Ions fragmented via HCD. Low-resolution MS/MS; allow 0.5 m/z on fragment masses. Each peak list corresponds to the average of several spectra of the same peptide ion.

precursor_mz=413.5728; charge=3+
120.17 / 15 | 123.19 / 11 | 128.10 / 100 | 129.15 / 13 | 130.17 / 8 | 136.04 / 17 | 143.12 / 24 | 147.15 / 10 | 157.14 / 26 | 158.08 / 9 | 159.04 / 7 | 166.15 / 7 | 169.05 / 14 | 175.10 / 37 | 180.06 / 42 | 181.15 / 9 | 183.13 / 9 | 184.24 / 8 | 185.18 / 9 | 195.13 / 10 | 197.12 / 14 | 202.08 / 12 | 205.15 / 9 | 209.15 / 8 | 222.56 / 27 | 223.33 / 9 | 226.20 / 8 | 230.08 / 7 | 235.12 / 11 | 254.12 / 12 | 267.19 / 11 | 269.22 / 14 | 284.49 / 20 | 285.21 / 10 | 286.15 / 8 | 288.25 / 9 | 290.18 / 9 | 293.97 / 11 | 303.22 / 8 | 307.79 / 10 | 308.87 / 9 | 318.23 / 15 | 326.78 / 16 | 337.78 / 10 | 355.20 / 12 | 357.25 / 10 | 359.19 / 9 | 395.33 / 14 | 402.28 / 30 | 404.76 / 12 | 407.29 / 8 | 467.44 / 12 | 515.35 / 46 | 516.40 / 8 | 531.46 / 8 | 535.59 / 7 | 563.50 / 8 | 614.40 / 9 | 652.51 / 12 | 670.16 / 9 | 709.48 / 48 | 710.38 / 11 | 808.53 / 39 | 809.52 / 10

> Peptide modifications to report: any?
Yes (oxidation on M2).

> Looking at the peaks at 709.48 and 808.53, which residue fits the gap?
Observed 99.05, residue mass 99.07, matched to valine (V).

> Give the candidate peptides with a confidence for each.
#1 LM(ox)GIVGHLVQR [very strong]

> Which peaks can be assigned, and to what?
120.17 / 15 [?] | 123.19 / 11 [?] | 128.10 / 100 [?] | 129.15 / 13 [?] | 130.17 / 8 [?] | 136.04 / 17 [?] | 143.12 / 24 [?] | 147.15 / 10 [?] | 157.14 / 26 [y1-H2O] | 158.08 / 9 [?] | 159.04 / 7 [?] | 166.15 / 7 [?] | 169.05 / 14 [?] | 175.10 / 37 [y1] | 180.06 / 42 [?] | 181.15 / 9 [?] | 183.13 / 9 [?] | 184.24 / 8 [?] | 185.18 / 9 [?] | 195.13 / 10 [?] | 197.12 / 14 [?] | 202.08 / 12 [?] | 205.15 / 9 [?] | 209.15 / 8 [?] | 222.56 / 27 [?] | 223.33 / 9 [?] | 226.20 / 8 [?] | 230.08 / 7 [?] | 235.12 / 11 [?] | 254.12 / 12 [?] | 267.19 / 11 [?] | 269.22 / 14 [?] | 284.49 / 20 [?] | 285.21 / 10 [y2-H2O or b6-H2O++] | 286.15 / 8 [?] | 288.25 / 9 [?] | 290.18 / 9 [a3] | 293.97 / 11 [?] | 303.22 / 8 [y2] | 307.79 / 10 [?] | 308.87 / 9 [?] | 318.23 / 15 [b3] | 326.78 / 16 [y5++] | 337.78 / 10 [?] | 355.20 / 12 [y6++] | 357.25 / 10 [?] | 359.19 / 9 [?] | 395.33 / 14 [?] | 402.28 / 30 [y3] | 404.76 / 12 [y7++] | 407.29 / 8 [?] | 467.44 / 12 [?] | 515.35 / 46 [y4] | 516.40 / 8 [y4 isotope] | 531.46 / 8 [?] | 535.59 / 7 [?] | 563.50 / 8 [y10++] | 614.40 / 9 [?] | 652.51 / 12 [y5] | 670.16 / 9 [?] | 709.48 / 48 [y6] | 710.38 / 11 [y6 isotope] | 808.53 / 39 [y7] | 809.52 / 10 [y7 isotope]

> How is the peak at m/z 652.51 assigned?
The signal at m/z 652.51 corresponds to y5, namely the last 5 residues (HLVQR), charge 1+.

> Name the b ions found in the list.
b3.